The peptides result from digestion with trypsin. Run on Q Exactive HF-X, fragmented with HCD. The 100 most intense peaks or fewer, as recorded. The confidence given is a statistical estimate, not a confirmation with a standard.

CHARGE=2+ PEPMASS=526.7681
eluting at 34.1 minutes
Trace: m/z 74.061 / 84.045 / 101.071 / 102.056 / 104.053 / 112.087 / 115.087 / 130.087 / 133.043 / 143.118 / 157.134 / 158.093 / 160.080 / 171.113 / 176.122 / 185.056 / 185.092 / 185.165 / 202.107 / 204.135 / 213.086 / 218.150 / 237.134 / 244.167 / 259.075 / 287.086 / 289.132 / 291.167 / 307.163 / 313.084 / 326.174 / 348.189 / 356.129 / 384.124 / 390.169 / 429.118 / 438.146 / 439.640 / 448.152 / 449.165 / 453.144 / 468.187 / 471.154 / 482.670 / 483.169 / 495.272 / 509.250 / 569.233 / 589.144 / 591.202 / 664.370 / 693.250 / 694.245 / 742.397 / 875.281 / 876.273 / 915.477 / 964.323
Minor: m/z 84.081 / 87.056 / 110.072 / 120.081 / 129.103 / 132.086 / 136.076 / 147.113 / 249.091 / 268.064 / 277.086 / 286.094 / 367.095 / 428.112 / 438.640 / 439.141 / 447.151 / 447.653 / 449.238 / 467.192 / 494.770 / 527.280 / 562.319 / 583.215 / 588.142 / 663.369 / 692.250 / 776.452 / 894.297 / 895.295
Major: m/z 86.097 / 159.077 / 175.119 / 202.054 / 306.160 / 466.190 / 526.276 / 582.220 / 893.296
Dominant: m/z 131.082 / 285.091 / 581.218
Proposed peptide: M[Oxidation]ELTITGSGK
Confidence: 0.90
Formula: C43H77N11O17S
Precursor error: -0.3 ppm
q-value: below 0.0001
Ion assignments: 147.113: y1; 204.135: y2; 291.167: y3; 348.189: y4; 449.238: y5; 562.319: y6; 663.369: y7; 776.452: y8; 277.086: b2; 390.169: b3; 129.103: y1-H2O; 130.087: y1-NH3; 213.086: b2-CH4SO; 259.075: b2-H2O; 326.174: b3-CH4SO; 249.091: a2; 494.770: prec-CH4SO++; 74.061: imm. T; 84.045: imm. E-H2O; 84.081: imm. K-NH3; 86.097: imm. L/I; 102.056: imm. E; 104.053: imm. M; 495.272: prec-CH4SO++ 13C; 664.370: y7 13C